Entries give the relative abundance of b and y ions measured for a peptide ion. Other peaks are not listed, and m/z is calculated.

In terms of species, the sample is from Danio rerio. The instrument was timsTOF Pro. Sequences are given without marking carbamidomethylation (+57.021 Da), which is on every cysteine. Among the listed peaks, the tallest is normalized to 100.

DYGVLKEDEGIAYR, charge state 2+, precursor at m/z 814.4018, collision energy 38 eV
279.098=69 b2 / 336.119=100 b3 /
338.182=16 y2 / 409.219=19 y3 /
435.187=75 b4 / 522.303=12 y4 /
548.271=9 b5 / 579.325=21 y5 /
676.366=33 b6 / 708.367=9 y6 /
805.409=71 b7 / 823.394=25 y7 /
920.436=19 b8 / 952.437=8 y8 /
1049.479=8 b9 / 1080.532=16 y9 /
1106.500=9 b10 / 1193.616=13 y10 /
1219.584=30 b11 / 1349.706=4 y12 /
1453.685=12 b13

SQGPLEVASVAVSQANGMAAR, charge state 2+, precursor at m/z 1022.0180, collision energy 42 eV
317.193=42 y3 / 505.255=29 y5 /
612.299=44 b6 / 619.298=100 y6 /
711.367=25 b7 / 782.404=54 b8 /
818.394=42 y8 / 869.436=47 b9 /
905.426=38 y9 / 968.505=72 b10 /
1075.531=47 y11

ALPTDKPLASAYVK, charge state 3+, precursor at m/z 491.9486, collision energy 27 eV
282.181=32 b3 / 319.679=49 y6 2+ /
409.245=35 y3 / 454.266=19 b9 2+ /
480.282=36 y4 / 488.795=34 y9 2+ /
546.308=100 y10 2+ / 567.314=40 y5 /
596.832=56 y11 2+ / 638.351=16 y6 /
645.359=50 y12 2+ / 723.404=50 b7 /
751.435=52 y7 / 848.488=14 y8 /
976.583=56 y9

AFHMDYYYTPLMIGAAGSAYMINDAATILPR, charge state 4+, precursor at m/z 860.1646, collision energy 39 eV
272.172=27 y2 / 356.172=35 b3 /
385.256=62 y3 / 498.340=67 y4 /
596.742=100 b9 2+ / 599.388=81 y5 /
602.239=28 b5 / 607.832=41 y11 2+ /
645.268=35 b10 2+ / 670.425=59 y6 /
701.810=71 b11 2+ / 741.462=29 y7 /
765.302=82 b6 / 767.331=14 b12 2+ /
852.383=63 b14 2+ / 856.489=12 y8 /
867.946=46 y17 2+ / 887.902=58 b15 2+ /
896.457=46 y18 2+ / 923.421=59 b16 2+ /
928.366=44 b7 / 952.999=53 y19 2+ /
970.532=50 y9 / 1018.519=42 y20 2+ /
1083.616=14 y10 / 1091.429=40 b8 /
1123.587=27 y22 2+ / 1192.477=12 b9 /
1377.719=13 y12

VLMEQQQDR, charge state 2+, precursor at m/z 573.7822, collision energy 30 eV
213.160=79 b2 / 290.146=49 y2 /
344.200=30 b3 / 418.204=43 y3 /
473.243=25 b4 / 546.263=100 y4 /
601.301=48 b5 / 674.322=69 y5 /
803.364=66 y6 / 934.405=85 y7 /
1047.489=11 y8

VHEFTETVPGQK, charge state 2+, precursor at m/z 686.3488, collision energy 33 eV
237.135=47 b2 / 332.193=14 y3 /
366.177=25 b3 / 429.246=100 y4 /
513.246=5 b4 / 528.314=15 y5 /
614.293=24 b5 / 629.362=16 y6 /
743.336=17 b6 / 758.404=6 y7 /
844.384=3 b7 / 859.452=16 y8 /
943.452=8 b8 / 1006.520=12 y9 /
1097.526=5 b10 / 1135.563=10 y10 /
1225.585=8 b11

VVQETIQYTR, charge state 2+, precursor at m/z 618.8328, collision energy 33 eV
199.144=6 b2 / 276.167=10 y2 /
327.203=34 b3 / 439.230=59 y3 /
456.245=28 b4 / 557.293=36 b5 /
567.289=100 y4 / 680.373=48 y5 /
781.420=68 y6 / 798.436=15 b7 /
910.463=29 y7 / 1038.521=47 y8 /
1137.590=12 y9

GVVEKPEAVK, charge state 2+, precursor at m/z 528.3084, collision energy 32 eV
246.181=10 y2 / 256.166=12 b3 /
317.218=52 y3 / 385.208=24 b4 /
446.261=23 y4 / 513.303=17 b5 /
543.314=100 y5 / 610.356=10 b6 /
671.409=33 y6 / 739.398=8 b7 /
800.451=35 y7 / 810.436=14 b8 /
899.520=17 y8 / 909.504=6 b9 /
998.588=3 y9